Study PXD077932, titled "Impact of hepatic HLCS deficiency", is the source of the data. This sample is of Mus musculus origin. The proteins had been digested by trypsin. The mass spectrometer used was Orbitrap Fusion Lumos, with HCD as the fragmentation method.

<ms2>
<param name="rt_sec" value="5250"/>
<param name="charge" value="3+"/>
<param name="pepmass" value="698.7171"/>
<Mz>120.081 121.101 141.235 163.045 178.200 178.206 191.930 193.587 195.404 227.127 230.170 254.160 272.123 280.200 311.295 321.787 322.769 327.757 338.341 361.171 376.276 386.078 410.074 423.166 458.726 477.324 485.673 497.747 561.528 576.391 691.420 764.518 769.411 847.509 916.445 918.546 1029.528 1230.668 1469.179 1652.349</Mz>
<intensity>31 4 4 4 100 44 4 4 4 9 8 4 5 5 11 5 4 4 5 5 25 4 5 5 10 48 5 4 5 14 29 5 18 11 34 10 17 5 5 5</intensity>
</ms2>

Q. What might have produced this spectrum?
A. LPGISETAM[Oxidation]IFAGVDVTK[TMT6plex] [0.98]

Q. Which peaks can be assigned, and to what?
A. immonium F at 120.081 | intact tag at 230.170 | internal GVD at 272.123 | y1 at 376.276 | y2 at 477.324 | y3 at 576.391 | y4 at 691.420 | b8 at 769.411 | y6 at 847.509 | b9 at 916.445 | y7 at 918.546 | b10 at 1029.528

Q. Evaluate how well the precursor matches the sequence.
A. Referenced to the computed m/z of 698.7167, the error is +0.6 ppm.